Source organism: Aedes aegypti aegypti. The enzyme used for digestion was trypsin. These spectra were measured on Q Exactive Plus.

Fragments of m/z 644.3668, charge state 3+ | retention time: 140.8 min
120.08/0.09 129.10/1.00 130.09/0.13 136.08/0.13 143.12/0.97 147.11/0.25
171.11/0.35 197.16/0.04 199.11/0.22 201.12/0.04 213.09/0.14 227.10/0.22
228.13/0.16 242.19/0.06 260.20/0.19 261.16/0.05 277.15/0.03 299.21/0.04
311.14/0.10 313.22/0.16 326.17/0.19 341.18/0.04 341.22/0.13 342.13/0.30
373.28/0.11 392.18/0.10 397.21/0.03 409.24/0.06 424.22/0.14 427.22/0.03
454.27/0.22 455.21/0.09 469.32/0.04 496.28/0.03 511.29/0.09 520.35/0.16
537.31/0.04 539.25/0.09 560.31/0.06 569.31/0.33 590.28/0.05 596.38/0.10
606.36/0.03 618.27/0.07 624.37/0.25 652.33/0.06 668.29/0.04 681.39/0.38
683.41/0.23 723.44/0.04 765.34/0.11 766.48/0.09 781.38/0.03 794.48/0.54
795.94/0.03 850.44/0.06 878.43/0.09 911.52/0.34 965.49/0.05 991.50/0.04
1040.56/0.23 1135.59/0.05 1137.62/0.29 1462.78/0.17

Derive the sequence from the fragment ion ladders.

At charge 3+, a precursor m/z of 644.3668 gives a neutral mass of 1930.079 Da.

y ions: C-terminus first, starting mass water plus a proton (19.018):
y1 147.11: +128.09 = K
y2 260.20: +113.09 = L/I
y3 373.28: +113.08 = L/I
y4 520.35: +147.07 = F
y5 683.41: +163.06 = Y
y7 911.52: +228.11 = possibly D + L/I, or E + V, or M + P (order not shown)
y8 1040.56: +129.04 = E
y9 1137.62: +97.06 = P
y? 1462.78: +325.16 = residues left unassigned
Gap from the last y ion to MH+: 468.31 = residues left unassigned

The b ladder begins at 1.007 (a proton) and is read from the N-terminus:
b2 171.11: +170.10 = possibly A + V, or G + L/I (order not shown)
b3 228.13: +57.02 = G
b4 341.22: +113.09 = L/I
b5 469.32: +128.10 = K
b7 681.39: +212.07 = possibly D + P (order not shown)
b8 794.48: +113.09 = L/I
b? 1135.59: +341.11 = residues left unassigned

Given the precursor mass, the b ion at 1135.59 and the y ion at 911.52 break bonds that are 115.02 apart: D
Given the precursor mass, the b ion at 1135.59 and the y ion at 683.41 break bonds that are 113.09 apart: L/I

Combined: [170.10]GLK[212.07]LPEDLYFLLK. These steps give only the mass of each gap. I and L are not distinguished.

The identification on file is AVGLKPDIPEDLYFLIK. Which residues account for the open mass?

170.10 Da is AV, whose residues add up to 170.106.
212.07 Da is PD, whose residues add up to 212.080.
Its calculated mass is 1930.082 Da, and the precursor gives 1930.079.

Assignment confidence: 99%
Fragment matches:
- y1-18, 129.10
- a2, 143.12
- b8, 794.48
- b7, 681.39
- b2, 171.11
- y7, 911.52
- y9^2, 569.31
- PED internal, 342.13
- y9, 1137.62
- y1, 147.11
- y5, 683.41
- y8, 1040.56
- PE-28 internal, 199.11
- PE internal, 227.10
- LKPD internal, 454.27
- y2, 260.20
- PDI internal, 326.17
- y12, 1462.78
- b3, 228.13
- a4, 313.22
- y4, 520.35
- PD internal, 213.09
- LYF internal, 424.22
- y1-17, 130.09
- immonium Y, 136.08
- b4, 341.22
- y3, 373.28
- YF internal, 311.14
- DLY internal, 392.18
- DLYF internal, 539.25
- immonium F, 120.08
- DIPE internal, 455.21
- a8, 766.48
- PEDLY internal, 618.27
- y9-18^2, 560.31
- y2-18, 242.19
- b11, 1135.59
- FL internal, 261.16
- b5, 469.32
- KPD internal, 341.18
- GLK internal, 299.21
- LYFL internal, 537.31
- LY internal, 277.15
- y13^2, 795.94